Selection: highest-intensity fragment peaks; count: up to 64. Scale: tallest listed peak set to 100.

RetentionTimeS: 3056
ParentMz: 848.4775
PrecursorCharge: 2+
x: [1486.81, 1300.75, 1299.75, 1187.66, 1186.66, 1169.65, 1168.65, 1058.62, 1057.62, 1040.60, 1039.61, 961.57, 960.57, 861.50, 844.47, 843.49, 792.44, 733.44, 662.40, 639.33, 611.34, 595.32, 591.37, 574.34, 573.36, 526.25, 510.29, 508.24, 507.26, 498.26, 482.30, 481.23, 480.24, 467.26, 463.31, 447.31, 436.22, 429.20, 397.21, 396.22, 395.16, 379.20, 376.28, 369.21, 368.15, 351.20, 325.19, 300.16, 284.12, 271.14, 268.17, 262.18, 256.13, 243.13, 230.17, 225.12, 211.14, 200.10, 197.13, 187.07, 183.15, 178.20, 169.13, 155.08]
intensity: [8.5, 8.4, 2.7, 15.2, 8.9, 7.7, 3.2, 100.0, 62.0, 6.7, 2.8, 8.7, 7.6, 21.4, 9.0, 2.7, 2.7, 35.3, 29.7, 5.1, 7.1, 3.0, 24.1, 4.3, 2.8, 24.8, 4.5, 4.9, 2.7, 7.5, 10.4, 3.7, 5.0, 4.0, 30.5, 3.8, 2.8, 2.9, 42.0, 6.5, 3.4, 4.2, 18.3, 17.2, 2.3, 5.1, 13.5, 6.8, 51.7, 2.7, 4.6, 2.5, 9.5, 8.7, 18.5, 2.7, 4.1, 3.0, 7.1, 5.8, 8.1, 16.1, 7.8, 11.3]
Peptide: LPGELEPVQAAQSK[+229.1629] (99%)
Mods: a TMT 6/10/11-plex tag on K14
Monoisotopic mass: 1694.9406 Da
Precursor mass error: -0.1 ppm
Matched intensity: 73%
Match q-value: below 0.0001
From protein: Eukaryotic translation initiation factor 3 subunit G (Eif3g, Q9Z1D1)
Organism: Mus musculus
Residues whose order the peaks leave open: L1-P2
Ion assignments:
155.08,PG internal
169.13,PV-CO internal
183.15,a2
187.07,GE internal
197.13,PV internal
200.10,QA internal
211.14,b2
225.12,EL-H2O internal
230.17,tag ion
243.13,EL internal
268.17,b3
271.14,QAA internal
284.12,PGE internal
300.16,GEL internal
325.19,PVQ internal
369.21,a4
376.28,y1
379.20,b4-H2O
396.22,PVQA internal
397.21,b4
429.20,GELE internal
463.31,y2
467.26,PVQAA internal
482.30,a5
510.29,b5
526.25,PGELE internal
573.36,y3-H2O
574.34,y3-NH3
591.37,y3
595.32,PVQAAQ internal
611.34,a6
639.33,b6
662.40,y4
733.44,y5
843.49,y6-H2O
844.47,y6-NH3
861.50,y6
960.57,y7
961.57,y7 isotope
1039.61,y8-H2O
1040.60,y8-NH3
1057.62,y8
1168.65,y9-H2O
1186.66,y9
1299.75,y10

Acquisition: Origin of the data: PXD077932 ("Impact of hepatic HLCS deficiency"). Organism(s): Mus musculus. Conditions of this sample: run type: fraction series; material: liver; genotype: Hlcs floxed; time: 24 h fasted; tmt mix: eGFP-injected control and iCre-injected Hlcs liver knockout; fraction: 22. enzyme=trypsin. The fragmentation method was HCD, and the measurements were made on Orbitrap Fusion Lumos.